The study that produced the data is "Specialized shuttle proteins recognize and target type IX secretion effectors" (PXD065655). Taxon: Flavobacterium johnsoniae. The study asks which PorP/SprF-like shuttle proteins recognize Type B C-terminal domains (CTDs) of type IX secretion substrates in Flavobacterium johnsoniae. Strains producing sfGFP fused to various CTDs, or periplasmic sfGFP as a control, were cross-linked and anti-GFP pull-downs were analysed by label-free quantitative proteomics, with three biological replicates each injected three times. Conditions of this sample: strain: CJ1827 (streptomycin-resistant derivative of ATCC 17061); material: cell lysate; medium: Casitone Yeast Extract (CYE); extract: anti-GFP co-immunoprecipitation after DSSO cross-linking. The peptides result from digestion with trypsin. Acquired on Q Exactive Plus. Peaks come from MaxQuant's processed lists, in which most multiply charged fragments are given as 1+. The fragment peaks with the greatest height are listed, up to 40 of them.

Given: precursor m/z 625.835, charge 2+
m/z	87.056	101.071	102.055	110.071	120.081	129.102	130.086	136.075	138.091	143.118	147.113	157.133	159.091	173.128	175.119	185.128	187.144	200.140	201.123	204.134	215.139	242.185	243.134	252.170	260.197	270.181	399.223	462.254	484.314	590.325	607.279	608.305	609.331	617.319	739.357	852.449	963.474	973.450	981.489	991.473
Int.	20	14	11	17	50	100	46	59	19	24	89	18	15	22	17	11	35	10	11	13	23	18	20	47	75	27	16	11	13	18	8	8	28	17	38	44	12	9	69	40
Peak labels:
- y1 +K, 147.113
- y2 +I, 260.197
- y4 +SD, 462.254
- y6 +NY, 739.357
- y7 +I, 852.449
- y8 +E, 981.489
- b2 +(+27.99)-KL, 270.181
- b3 +E, 399.223
- b8, 991.473
- y1-NH3, 130.086
- y8-H2O, 963.474
- b2-H2O, 252.170
- a1, 129.102
- a2, 242.185
- prec-NH3^2, 617.319
- LE-CO internal, 215.139
- LE internal, 243.134
- N immonium, 87.056
- E immonium, 102.055
- Y immonium, 136.075
Sequence: (+27.99)-KLEINYSDIK
Est. probability: 75%
Runners-up: none
Precursor neutral mass: 1249.655 Da